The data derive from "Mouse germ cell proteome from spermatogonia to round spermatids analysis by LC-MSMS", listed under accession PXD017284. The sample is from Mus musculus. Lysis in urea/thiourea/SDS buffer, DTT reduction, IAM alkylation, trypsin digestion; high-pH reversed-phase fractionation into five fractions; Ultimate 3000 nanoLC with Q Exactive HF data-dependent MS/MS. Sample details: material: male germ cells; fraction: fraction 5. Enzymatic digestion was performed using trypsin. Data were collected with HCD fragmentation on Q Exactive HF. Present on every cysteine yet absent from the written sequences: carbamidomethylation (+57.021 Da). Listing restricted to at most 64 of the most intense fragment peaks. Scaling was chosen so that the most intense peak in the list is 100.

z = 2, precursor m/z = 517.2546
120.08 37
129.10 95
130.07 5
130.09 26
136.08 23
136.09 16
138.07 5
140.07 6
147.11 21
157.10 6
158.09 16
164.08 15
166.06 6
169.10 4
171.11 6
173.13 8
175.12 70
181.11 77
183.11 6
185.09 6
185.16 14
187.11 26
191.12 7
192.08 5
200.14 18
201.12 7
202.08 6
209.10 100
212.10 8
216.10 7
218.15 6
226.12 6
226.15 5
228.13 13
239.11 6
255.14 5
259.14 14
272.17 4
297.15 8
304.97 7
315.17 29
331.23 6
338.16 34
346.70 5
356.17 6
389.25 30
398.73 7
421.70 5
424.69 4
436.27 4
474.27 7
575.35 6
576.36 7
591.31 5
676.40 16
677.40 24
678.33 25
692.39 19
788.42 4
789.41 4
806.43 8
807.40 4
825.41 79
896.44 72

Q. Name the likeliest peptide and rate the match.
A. HAFSSDLTR
Confidence: 0.99
Could also be: nothing close

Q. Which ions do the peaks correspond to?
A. {"175.12": "y1", "389.25": "y3", "591.31": "y5", "678.33": "y6", "825.41": "y7", "896.44": "y8", "209.10": "b2", "356.17": "b3", "158.09": "y1-17", "259.14": "y2-17", "807.40": "y7-18", "338.16": "b3-18", "181.11": "a2", "120.08": "imm(F)"}

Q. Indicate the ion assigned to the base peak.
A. Identity of m/z 209.10: b2 - the first 2 residues (HA), charge 1+.

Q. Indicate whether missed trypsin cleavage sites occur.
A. The peptide contains none.

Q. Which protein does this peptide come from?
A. Fructose-2,6-bisphosphatase TIGAR (Tigar, Q8BZA9), residues 53 to 61.